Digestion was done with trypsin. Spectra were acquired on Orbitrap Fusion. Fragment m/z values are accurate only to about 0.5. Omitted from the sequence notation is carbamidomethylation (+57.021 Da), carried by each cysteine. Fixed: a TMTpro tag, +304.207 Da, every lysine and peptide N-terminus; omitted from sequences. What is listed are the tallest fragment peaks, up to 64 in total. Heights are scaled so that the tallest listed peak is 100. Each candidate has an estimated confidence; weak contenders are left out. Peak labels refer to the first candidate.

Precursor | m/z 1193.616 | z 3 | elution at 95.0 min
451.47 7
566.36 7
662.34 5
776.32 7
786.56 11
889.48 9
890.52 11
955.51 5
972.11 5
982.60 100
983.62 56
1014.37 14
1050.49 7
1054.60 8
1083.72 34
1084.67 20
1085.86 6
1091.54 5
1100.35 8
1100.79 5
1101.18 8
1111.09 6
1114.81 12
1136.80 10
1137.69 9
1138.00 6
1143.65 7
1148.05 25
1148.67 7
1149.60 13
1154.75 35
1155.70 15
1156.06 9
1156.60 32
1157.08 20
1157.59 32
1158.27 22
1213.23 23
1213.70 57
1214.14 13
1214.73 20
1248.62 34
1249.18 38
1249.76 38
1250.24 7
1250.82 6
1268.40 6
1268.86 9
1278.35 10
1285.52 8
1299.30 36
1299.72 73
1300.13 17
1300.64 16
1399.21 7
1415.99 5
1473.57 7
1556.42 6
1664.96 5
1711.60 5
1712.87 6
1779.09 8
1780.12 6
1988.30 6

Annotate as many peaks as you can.
451.47 (y1 +K), 786.56 (y4 +GYD), 982.60 (y6 +PV), 1083.72 (y7 +T), 1154.75 (y8 +A), 1014.37 (y15^2), 889.48 (b4), 1664.96 (b8), 1100.35 (b12^2), 1156.60 (b13^2 +L), 1213.23 (b14^2 +I), 1248.62 (b15^2 +A), 1299.30 (b16^2 +T), 1136.80 (y8-18), 1249.76 (y9-18), 1148.05 (b13-18^2 or b13-17^2), 983.62 (y6 isotope), 1084.67 (y7 isotope), 1155.70 (y8 isotope)

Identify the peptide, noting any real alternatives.
CTCYKTEIICCTLIATPVGYDK
Conf.: 90%

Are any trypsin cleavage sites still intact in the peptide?
1 skipped, after K5.